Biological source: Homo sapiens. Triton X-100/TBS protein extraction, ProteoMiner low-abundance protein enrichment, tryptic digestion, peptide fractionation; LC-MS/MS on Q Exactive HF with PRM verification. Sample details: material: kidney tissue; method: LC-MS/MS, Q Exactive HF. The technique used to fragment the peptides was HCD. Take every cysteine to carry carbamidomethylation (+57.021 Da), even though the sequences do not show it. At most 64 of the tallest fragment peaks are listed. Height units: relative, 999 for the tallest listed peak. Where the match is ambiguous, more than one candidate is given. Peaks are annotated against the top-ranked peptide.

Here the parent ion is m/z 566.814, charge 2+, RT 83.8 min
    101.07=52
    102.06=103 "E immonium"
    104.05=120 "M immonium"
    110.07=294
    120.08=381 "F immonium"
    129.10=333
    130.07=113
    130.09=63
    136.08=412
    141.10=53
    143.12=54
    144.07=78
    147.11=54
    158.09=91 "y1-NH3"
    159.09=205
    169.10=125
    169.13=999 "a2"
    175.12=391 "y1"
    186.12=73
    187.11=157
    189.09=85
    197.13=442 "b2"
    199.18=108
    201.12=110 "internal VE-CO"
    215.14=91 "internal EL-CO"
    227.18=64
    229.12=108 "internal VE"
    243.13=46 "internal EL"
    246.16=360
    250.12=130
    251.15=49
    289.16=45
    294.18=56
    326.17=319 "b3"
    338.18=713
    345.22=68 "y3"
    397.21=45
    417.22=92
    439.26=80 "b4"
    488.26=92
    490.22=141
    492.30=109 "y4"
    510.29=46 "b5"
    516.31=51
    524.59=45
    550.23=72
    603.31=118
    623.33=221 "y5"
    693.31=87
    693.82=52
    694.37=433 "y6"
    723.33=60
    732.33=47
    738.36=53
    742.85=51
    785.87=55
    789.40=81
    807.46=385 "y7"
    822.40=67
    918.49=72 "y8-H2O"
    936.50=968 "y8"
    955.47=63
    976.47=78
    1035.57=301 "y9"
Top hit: PVELAMFGLR
Posterior probability: 99%
Mods: none; Molecular formula: C52H85N13O13S; Monoisotopic mass: 1131.6111 Da; Backbone bonds with an ion: 8 of 9; Organism: Homo sapiens; Order taken from the database: G8-L9